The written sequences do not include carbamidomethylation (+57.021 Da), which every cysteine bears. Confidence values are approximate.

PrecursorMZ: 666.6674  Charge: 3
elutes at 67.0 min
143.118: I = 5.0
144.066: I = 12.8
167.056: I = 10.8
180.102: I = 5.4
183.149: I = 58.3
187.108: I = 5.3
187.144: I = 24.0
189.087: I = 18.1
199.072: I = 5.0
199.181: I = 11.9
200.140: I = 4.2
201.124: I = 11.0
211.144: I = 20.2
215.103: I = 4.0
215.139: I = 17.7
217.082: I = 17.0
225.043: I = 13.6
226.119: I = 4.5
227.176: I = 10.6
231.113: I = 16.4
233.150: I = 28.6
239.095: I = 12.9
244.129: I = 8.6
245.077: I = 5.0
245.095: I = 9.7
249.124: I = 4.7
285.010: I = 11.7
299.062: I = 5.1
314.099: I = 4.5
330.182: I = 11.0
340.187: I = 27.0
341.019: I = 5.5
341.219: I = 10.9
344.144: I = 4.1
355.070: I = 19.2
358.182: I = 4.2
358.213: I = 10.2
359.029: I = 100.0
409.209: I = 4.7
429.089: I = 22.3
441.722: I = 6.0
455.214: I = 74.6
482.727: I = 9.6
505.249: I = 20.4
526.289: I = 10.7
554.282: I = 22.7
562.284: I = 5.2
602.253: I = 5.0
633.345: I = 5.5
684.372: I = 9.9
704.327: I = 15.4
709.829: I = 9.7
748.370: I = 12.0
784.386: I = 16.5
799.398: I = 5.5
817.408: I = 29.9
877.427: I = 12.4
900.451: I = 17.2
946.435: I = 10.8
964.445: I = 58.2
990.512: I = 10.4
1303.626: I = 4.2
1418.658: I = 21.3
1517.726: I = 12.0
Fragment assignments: 233.15 is y2 +IT; 217.08 is b2 +DT; 704.33 is b6; 817.41 is b7 +L; 409.21 is b7++; 964.45 is b8 +M(+15.99); 482.73 is b8++; 1303.63 is b11 +PIE; 1418.66 is b12 +D; 709.83 is b12++; 1517.73 is b13 +V; 215.14 is y2-H2O; 199.07 is b2-H2O; 314.10 is b3-H2O; 799.40 is b7-H2O; 900.45 is b8-CH4SO; 946.44 is b8-H2O; 189.09 is a2; 340.19 is int(PIE); 344.14 is int(EDV); 358.18 is int(LM(+15.99)P); 358.21 is int(PFL); 455.21 is int(PIED); 505.25 is int(PFLM(+15.99)); 554.28 is int(PIEDV)
Candidate sequences:
1. DTDKPFLM(+15.99)PIEDVFTIT, probability 99%
Calculated monoisotopic mass: 1996.9703 Da
Share of listed intensity explained: 46%
Bonds covered: 8 of 16
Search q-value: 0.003
From protein: Elongation factor Tu (tufA, F4LRF2)
Protein positions: 211-227
Observed mass: 1996.980 Da
Cleavage: one end was not made by the enzyme
Order not fixed by the main ion series: D1-T2, D3-F6, P9-E11, F14-T15, I16-T17

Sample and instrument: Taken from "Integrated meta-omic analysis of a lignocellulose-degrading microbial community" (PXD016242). Sample conditions: organism: SEM1b microbial consortium (Ruminiclostridium thermocellum, Coprothermobacter proteolyticus, Methanothermobacter thermautotrophicus and others); material: cells from culture; medium: spruce cellulose medium; time: 38 h. Proteins were digested with trypsin. The measurements used Q Exactive as the mass spectrometer and HCD for fragmentation.